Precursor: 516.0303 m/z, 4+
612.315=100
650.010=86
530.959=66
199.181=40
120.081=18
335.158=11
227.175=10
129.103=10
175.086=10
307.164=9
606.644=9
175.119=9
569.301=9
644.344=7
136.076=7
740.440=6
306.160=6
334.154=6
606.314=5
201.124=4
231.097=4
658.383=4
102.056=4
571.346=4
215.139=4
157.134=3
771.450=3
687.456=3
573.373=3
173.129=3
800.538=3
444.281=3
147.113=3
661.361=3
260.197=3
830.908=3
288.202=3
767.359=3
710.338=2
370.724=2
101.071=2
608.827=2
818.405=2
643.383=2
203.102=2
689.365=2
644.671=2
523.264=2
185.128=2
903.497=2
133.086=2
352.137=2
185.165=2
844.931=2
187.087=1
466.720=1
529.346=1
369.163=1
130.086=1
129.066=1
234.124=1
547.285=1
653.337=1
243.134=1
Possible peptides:
1) LLEDFRNNRYPNLQLR 99%
Mods: none | Neutral mass: 2060.092 Da
Fragment matches:
ion	m/z
y1	175.12
y2	288.20
y4	529.35
y5	643.38
y6	740.44
y6++	370.72
y7	903.50
y10++	644.34
y12+++	530.96
y13+++	569.30
y14+++	612.32
y15+++	650.01
b2	227.18
y13-NH3++	844.93
a2	199.18
int LE-CO	215.14
int LE	243.13
imm. Q	101.07
imm. E	102.06
imm. F	120.08
imm. Y	136.08

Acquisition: Biological source: Homo sapiens. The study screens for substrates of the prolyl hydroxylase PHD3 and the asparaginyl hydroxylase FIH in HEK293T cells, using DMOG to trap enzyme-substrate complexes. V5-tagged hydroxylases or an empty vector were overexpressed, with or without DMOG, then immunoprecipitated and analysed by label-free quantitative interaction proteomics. Recorded for this sample: strain: HEK293T; medium: DMEM with 10% fetal calf serum and 2 mM glutamine; method: Q Exactive, HCD, label-free. For digestion, trypsin was used. The data were collected using HCD fragmentation.